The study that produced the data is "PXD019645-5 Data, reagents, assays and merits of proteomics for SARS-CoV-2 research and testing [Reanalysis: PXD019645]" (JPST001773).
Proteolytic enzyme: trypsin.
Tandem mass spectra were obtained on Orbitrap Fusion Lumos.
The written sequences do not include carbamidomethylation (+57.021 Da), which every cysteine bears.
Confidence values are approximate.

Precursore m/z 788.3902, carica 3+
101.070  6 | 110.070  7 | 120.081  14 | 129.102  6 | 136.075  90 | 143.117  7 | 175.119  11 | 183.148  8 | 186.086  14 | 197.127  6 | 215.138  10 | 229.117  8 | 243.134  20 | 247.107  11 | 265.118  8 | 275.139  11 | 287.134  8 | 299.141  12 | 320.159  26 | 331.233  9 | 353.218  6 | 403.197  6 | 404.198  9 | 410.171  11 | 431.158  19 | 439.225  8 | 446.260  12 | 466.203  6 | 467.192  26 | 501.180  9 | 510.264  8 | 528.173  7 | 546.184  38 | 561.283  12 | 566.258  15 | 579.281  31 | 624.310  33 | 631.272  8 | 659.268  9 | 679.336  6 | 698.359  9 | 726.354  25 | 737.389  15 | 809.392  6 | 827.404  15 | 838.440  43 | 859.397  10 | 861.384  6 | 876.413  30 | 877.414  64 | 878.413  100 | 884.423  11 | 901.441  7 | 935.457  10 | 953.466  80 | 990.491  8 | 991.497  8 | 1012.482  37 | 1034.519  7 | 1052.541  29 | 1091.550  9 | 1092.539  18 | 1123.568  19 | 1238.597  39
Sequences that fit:
* GVHDGLFTGQIDAVDTLNATYR (confident, 99%)
Mods: none
Precursor mass error: -2.8 ppm
Bond coverage: 16 of 21
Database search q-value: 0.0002
Peak identities:
101.070 imm(Q)
110.070 imm(H)
120.081 imm(F)
129.102 a2
136.075 imm(Y)
175.119 y1
186.086 internal-GQ
197.127 internal-TL-H2O
215.138 internal-TL
229.117 internal-ID
247.107 internal-TY-H2O
265.118 internal-TY
287.134 internal-TGQ
439.225 y3
466.203 b5
510.264 y4
561.283 b6-H2O
579.281 b6
624.310 y5
698.359 a7
726.354 b7
737.389 y6
809.392 b8-H2O
827.404 b8
838.440 y7
884.423 b9
935.457 y8-H2O
953.466 y8
1012.482 b10
1034.519 y9-H2O
1052.541 y9
1123.568 y10
1238.597 y11